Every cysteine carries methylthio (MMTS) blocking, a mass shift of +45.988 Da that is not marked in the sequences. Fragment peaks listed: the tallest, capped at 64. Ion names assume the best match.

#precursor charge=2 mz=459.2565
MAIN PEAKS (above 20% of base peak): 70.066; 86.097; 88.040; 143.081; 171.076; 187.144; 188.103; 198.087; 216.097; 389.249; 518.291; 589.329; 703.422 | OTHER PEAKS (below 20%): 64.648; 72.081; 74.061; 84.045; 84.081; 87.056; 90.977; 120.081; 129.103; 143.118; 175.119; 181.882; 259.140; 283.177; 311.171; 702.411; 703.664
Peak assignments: 74.06 -> Imm-T, 84.05 -> Imm-E-H2O, 86.10 -> Imm-L/I, 87.06 -> a1, 175.12 -> y1, 188.10 -> a2, 198.09 -> b2-H2O, 216.10 -> b2, 259.14 -> y2-NH3, 311.17 -> b3-H2O, 389.25 -> y3, 518.29 -> y4, 589.33 -> y5, 702.41 -> y6
Best hit: NTIAELTR
Estimated confidence: very high
Other candidates: n/a
Mods: none | Elemental formula: C38H68N12O14 | Precursor error: +0.7 ppm | Bond coverage: 5 of 7 | Neutral mass: 916.498 Da | Residues the ladder does not order: N1-T2, L6-T7

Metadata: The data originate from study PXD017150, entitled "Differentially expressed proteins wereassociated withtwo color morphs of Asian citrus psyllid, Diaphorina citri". The biological source of the sample is Diaphorina citri. Peptides were generated by digestion with trypsin. Spectra from Q Exactive.